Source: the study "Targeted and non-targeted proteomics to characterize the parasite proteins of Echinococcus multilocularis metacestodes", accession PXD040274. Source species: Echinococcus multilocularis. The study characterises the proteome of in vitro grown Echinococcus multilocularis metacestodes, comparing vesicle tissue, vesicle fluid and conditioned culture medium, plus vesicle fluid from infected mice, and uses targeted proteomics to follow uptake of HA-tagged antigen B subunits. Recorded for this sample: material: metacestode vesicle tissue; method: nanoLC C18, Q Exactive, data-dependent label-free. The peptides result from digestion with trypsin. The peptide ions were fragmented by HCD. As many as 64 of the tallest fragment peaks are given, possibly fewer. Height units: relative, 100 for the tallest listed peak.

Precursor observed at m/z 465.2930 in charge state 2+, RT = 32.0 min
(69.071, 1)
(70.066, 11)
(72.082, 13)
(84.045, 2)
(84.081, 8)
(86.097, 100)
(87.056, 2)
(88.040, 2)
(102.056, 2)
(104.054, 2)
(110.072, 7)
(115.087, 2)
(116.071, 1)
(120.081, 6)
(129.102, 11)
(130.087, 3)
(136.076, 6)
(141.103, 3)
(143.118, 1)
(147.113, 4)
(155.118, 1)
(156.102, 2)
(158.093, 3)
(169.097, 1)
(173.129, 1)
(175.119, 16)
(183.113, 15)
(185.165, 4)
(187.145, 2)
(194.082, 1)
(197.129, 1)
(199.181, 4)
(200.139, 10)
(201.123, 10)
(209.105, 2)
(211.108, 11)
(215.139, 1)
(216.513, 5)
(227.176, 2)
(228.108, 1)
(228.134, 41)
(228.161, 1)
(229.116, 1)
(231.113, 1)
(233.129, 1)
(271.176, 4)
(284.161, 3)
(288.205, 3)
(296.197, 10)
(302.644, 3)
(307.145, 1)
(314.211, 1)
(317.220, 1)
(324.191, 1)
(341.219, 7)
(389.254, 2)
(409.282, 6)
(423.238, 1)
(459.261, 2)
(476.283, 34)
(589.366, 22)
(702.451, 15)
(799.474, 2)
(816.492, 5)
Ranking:
  LNLISTLR (99%)
Formula: C41H76N12O12 | Theoretical neutral mass: 928.5706 Da | Precursor mass error: +0.9 ppm | From protein: 26S proteasome non ATPase regulatory subunit 12 (EmuJ_000421800, A0A068Y1P4) | Organism: Echinococcus multilocularis | Order taken from the database: none
Fragment annotation: immonium L/I at 86.097; immonium N at 87.056; y1-NH3 at 158.093; internal-IS-CO at 173.129; y1 at 175.119; internal-IS-H2O at 183.113; internal-TL-CO at 187.145; internal-TL-H2O at 197.129; internal-LI-CO at 199.181; a2 at 200.139; internal-IS at 201.123; b2-NH3 at 211.108; internal-TL at 215.139; internal-LI at 227.176; b2 at 228.134; y2-NH3 at 271.176; y2 at 288.205; b3-NH3 at 324.191; b3 at 341.219; y3 at 389.254; y4-NH3 at 459.261; y4 at 476.283; y5 at 589.366; y6 at 702.451; y7-NH3 at 799.474; y7 at 816.492